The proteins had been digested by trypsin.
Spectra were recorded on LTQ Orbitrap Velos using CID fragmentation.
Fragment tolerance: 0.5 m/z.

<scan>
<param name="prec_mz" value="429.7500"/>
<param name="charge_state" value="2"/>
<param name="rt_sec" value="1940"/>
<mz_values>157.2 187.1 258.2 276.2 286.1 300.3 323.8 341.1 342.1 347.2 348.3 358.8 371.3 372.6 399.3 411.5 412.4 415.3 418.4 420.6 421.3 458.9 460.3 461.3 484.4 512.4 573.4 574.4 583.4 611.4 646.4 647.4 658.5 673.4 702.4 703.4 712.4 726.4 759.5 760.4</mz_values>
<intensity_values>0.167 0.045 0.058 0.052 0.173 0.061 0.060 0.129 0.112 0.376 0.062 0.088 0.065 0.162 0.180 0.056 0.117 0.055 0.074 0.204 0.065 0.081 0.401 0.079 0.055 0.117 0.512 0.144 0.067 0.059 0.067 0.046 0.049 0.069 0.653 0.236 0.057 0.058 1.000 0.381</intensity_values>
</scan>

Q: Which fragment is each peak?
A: 759.5 y7; 702.4 y6; 573.4 y5; 460.3 y4; 760.4 y7 isotope; 347.2 y3; 703.4 y6 isotope; 420.6 precursor-H2O²⁺; 399.3 b4; 286.1 b3; 157.2 b2; 574.4 y5 isotope; 512.4 b5; 461.3 y4 isotope; 583.4 b6; 712.4 b7; 484.4 a5; 276.2 y2

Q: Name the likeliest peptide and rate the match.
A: VGELIAEK (confidence 99%)

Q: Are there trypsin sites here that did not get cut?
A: It has none.

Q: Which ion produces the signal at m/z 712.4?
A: m/z: 712.4 | Ion: b7 | Description: the first 7 residues (VGELIAE), charge 1+

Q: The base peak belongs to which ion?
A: The signal at m/z 759.5 corresponds to y7, namely the last 7 residues (GELIAEK), charge 1+.